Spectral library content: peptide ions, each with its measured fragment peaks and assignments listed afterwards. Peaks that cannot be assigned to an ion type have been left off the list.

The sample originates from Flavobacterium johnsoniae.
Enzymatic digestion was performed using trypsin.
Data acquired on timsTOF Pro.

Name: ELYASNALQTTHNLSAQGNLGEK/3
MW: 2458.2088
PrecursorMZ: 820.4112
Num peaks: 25
215.138 4 a2
243.132 21 b2
388.187 45 b3-H2O
406.197 16 b3
459.221 7 b4-H2O
477.237 5 b4
546.253 12 b5-H2O
617.320 9 y6
731.334 23 b7-H2O
739.705 14 y21³⁺
740.036 26 y21³⁺ isotope
745.385 11 y7
778.888 7 b14²⁺
845.410 6 b8-NH3
855.941 6 y16²⁺
891.453 16 y17²⁺
903.452 10 y9
912.935 5 b17-H2O²⁺
948.485 29 y18²⁺
1469.745 15 y14
1597.795 26 y15
1710.881 25 y16
1982.992 100 y19
2054.015 93 y20
2217.084 89 y21
Certainty: high, 99%

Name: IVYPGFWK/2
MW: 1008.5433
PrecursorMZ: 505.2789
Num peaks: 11
213.157 2 b2
316.166 2 y2-NH3
317.671 7 y5²⁺
333.186 5 y2
376.218 3 b3
465.210 6 int. YPGF
480.257 6 y3
537.279 15 y4
634.332 86 y5
797.397 100 y6
896.465 30 y7
Certainty: high, 99%

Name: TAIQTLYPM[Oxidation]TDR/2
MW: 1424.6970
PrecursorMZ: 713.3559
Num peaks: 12
391.192 15 y3
515.278 41 b5
562.259 19 y9-NH3²⁺
571.280 14 y5-CH4SO
617.266 14 y5-H2O
628.358 13 b6
635.281 75 y5
704.349 17 parent-H2O²⁺
798.342 100 y6
911.432 50 y7
1012.476 70 y8
1140.547 40 y9
Certainty: high, 99%

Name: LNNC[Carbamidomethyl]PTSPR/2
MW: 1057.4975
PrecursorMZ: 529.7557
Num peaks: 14
228.131 3 b2
272.172 16 y2
325.147 4 b3-NH3
342.176 14 b3
359.203 22 y3
416.190 3 y7²⁺
460.250 24 y4
502.208 13 b4
521.241 7 parent-NH3²⁺
557.302 100 y5
717.334 42 y6
831.378 60 y7
945.426 18 y8
1058.505 22 parent
Certainty: high, 99%

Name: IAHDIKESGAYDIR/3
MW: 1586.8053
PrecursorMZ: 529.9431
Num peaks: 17
271.172 15 y2-NH3
288.203 50 y2
339.699 14 b6²⁺
395.714 21 b7-NH3²⁺
409.218 25 a4
437.212 23 b4
519.767 12 y9²⁺
550.298 14 b5
566.293 100 y4
576.313 14 y10²⁺
624.815 17 y11-H2O²⁺
633.824 12 y11²⁺
634.330 18 y11²⁺ isotope
781.392 100 y7
910.427 41 y8
1266.625 18 y11
1403.704 50 y12
Certainty: high, 99%